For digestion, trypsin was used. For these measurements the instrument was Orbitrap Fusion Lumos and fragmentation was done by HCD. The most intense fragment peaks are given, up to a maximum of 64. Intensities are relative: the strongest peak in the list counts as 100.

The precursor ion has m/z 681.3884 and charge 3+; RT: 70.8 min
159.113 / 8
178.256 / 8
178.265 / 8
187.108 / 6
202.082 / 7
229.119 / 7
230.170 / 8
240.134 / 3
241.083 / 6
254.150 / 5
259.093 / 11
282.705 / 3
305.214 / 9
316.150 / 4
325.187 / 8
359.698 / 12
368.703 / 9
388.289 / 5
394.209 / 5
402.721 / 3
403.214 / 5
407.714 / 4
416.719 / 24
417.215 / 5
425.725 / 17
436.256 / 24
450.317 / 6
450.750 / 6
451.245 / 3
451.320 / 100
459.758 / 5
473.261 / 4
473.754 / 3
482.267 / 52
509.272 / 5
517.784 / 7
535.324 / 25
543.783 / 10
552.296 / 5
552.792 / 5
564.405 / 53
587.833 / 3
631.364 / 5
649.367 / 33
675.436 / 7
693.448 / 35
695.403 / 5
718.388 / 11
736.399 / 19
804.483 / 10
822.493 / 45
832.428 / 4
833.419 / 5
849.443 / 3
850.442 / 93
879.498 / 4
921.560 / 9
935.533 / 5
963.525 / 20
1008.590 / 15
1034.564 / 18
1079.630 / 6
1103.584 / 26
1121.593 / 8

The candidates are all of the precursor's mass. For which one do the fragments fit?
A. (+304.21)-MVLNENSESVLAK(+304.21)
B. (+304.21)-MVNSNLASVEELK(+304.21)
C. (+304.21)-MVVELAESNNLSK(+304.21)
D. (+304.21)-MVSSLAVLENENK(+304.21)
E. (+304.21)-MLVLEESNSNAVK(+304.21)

B = (+304.21)-MVNSNLASVEELK(+304.21). Number of matched b and y ions: 3 for A, 16 for B, 3 for C, 3 for D and 3 for E.

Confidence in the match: secure, 99%
Explained peaks: internal SV-CO = 159.113, internal SV = 187.108, internal NS = 202.082, internal VE = 229.119, internal EE-H2O = 241.083, internal EE = 259.093, y2++ = 282.705, tag ion = 305.214, internal SVE = 316.150, b1 = 436.256, y1 = 451.320, b2 = 535.324, y2 = 564.405, b3 = 649.367, y3-H2O = 675.436, y3 = 693.448, b4-H2O = 718.388, b4 = 736.399, y4-H2O = 804.483, y4 = 822.493, b5-H2O = 832.428, b5-NH3 = 833.419, b5 = 850.442, y5 = 921.560, a6 = 935.533, b6 = 963.525, y6 = 1008.590, b7 = 1034.564, y7 = 1079.630, b8-H2O = 1103.584, b8 = 1121.593